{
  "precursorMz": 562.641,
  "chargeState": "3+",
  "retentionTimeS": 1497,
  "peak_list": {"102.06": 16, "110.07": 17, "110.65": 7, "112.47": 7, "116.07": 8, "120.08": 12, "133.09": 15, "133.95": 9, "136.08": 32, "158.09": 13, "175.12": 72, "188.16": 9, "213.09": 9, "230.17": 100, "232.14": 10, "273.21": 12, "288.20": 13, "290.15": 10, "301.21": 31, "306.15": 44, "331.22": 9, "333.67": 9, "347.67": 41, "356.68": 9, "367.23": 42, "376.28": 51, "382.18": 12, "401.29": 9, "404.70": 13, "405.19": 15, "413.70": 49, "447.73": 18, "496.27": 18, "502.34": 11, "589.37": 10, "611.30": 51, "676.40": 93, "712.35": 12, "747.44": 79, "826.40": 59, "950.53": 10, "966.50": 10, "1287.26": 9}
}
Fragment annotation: 175.12 (y(1) +R), 288.20 (y(2) +L), 401.29 (y(3) +L), 502.34 (y(4) +T), 589.37 (y(5) +S), 676.40 (y(6) +S), 747.44 (y(7) +A), 367.23 (b(1) +(+229.16)-H), 496.27 (b(2) +E), 611.30 (b(3) +D), 306.15 (b(3)^2+), 712.35 (b(4) +T), 356.68 (b(4)^2+), 826.40 (b(5) +N), 413.70 (b(5)^2+), 158.09 (y(1)-NH3), 347.67 (b(4)-H2O^2+), 404.70 (b(5)-H2O^2+), 405.19 (b(5)-NH3^2+), 102.06 (immonium E), 110.07 (immonium H), 230.17 (intact tag)
Ranking:
1) (+229.16)-HEDTNLASSTLLR 95%
Mods: a TMT 6/10/11-plex tag on the N-terminus
Formula: C68[13C]4H121N20[15N]O25
Matched intensity: 73%
Bonds covered: 12 of 12
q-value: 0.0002
Observed mass: 1684.901 Da

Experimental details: Sample: Homo sapiens. Sample details: run type: fraction series; material: synovial tissue; mixed groups: rheumatoid arthritis pools and osteoarthritis pools; extract: high pH reversed-phase peptide fraction. Peptides were generated by digestion with trypsin. Fragmentation by HCD; spectra measured on Q Exactive.